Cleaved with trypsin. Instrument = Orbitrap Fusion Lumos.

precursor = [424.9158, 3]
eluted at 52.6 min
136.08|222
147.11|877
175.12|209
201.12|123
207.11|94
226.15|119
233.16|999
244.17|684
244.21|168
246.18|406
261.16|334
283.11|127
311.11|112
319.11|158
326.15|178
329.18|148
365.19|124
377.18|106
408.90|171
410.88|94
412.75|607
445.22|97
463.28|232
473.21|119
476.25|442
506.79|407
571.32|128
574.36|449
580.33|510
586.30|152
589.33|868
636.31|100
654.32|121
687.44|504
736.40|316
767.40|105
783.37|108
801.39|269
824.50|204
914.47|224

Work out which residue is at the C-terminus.
That is lysine (K).

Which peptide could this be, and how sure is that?
IFSTHISQIVK
ID confidence: 0.99
Could also be: -

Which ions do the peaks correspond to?
  147.11 y1
  201.12 IS internal
  233.16 a2
  244.17 y4^2+
  246.18 y2
  261.16 b2
  326.15 STH internal
  329.18 ISQ internal
  412.75 y7^2+
  463.28 y8^2+
  473.21 FSTH internal
  506.79 y9^2+
  571.32 y10-H2O^2+
  574.36 y5
  580.33 y10^2+
  586.30 b5
  687.44 y6
  824.50 y7
  914.47 b8

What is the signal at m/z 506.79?
It is y9^2+ at m/z 506.79: the last 9 residues (STHISQIVK), charge 2+.

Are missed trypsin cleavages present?
No site was missed.

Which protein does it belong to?
Vacuolar protein sorting 35, putative (EHI_041950, C4M4G0), residues 320 to 330.